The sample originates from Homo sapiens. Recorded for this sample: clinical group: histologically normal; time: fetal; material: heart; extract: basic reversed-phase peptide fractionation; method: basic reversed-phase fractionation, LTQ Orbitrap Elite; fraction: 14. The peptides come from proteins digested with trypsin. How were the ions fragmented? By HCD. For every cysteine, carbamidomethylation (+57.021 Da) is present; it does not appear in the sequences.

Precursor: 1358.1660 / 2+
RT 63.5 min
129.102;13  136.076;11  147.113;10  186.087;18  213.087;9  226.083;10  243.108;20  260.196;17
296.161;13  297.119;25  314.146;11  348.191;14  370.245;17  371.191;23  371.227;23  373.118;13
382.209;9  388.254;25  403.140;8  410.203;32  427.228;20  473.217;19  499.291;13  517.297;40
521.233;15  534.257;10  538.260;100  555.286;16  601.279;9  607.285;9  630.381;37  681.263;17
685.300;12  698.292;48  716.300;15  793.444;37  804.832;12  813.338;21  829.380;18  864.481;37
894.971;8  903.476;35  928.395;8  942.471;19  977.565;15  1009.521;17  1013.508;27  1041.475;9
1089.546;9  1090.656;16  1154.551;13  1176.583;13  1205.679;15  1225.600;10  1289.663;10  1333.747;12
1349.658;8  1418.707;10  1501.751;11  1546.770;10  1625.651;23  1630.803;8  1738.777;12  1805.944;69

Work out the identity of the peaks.
147.113: y1 +K, 260.196: y2 +I, 388.254: y3 +Q, 517.297: y4 +E, 630.381: y5 +L, 793.444: y6 +Y, 864.481: y7 +A, 977.565: y8 +L, 1090.656: y9 +L, 1205.679: y10 +D, 1333.747: y11 +Q, 1805.944: y15, 903.476: y15++, 1009.521: y17++ +PD, 296.161: b3 +(pyro)-QIA, 410.203: b4 +N, 538.260: b5 +Q, 698.292: b6 +C, 1625.651: b14, 813.338: b14++, 129.102: y1-H2O, 370.245: y3-H2O, 371.227: y3-NH3, 499.291: y4-H2O, 894.971: y15-NH3++, 521.233: b5-NH3, 681.263: b6-NH3, 804.832: b14-NH3++, 382.209: a4, 1349.658: precursor-NH3++, 186.087: internal AN, 213.087: internal PD, 243.108: internal NQ, 314.146: internal ANQ, 348.191: internal LAY, 371.191: internal LEQ, 373.118: internal CPD, 403.140: internal NQC, 427.228: internal IANQ, 473.217: internal PSCK, 534.257: internal YLEQ, 601.279: internal PSCKQ, 685.300: internal PDPSCK, 716.300: internal PSCKQD, 136.076: Y immonium

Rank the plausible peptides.
(pyro)-QIANQCPDPSCKQDLLAYLEQIK
Posterior probability: 0.99
Alternative assignments: -

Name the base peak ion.
m/z 538.260, ion b5, the first 5 residues (QIANQ), charge 1+.

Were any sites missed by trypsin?
Missed after K12; count 1.

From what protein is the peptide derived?
Catenin alpha-3 (CTNNA3, Q9UI47), residues 751 to 773.

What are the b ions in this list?
b3, b4, b5, b6 and b14.